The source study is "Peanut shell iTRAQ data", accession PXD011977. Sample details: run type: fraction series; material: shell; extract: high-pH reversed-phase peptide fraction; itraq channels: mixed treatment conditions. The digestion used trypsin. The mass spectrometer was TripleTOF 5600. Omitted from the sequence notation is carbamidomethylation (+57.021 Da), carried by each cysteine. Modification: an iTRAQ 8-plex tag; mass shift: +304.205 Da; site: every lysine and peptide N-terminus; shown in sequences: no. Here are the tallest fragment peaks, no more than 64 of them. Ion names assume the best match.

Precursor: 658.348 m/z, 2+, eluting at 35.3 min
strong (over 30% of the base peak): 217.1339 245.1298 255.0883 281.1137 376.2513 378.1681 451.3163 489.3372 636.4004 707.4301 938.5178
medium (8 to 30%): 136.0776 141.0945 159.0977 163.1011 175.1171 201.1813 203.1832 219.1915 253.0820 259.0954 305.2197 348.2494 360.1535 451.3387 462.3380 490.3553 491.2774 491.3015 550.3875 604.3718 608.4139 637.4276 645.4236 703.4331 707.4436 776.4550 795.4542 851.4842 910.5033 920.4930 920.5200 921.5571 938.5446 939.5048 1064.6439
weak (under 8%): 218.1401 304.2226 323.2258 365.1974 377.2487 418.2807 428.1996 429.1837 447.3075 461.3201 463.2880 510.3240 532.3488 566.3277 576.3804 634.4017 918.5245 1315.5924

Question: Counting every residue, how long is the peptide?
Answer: 10 residues.

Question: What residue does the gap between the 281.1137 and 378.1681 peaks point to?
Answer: A residue mass of 97.0528, that of proline (P), matches the observed gap of 97.0544.

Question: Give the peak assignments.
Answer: 281.11 y2+ +FD, 378.17 y3+ +P, 376.25 b1+ +A, 489.34 b2+ +I, 636.40 b3+ +F, 707.44 b4+ +A, 851.48 b6+ +SG, 938.52 b7+ +S, 360.15 y3-H2O+, 776.46 b5-H2O+, 920.52 b7-H2O+, 348.25 a1+, 608.41 a3+

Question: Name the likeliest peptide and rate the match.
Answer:
  AIFASGSPFD, probability 99%

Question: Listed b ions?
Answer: b1, b2, b3, b4, b6 and b7.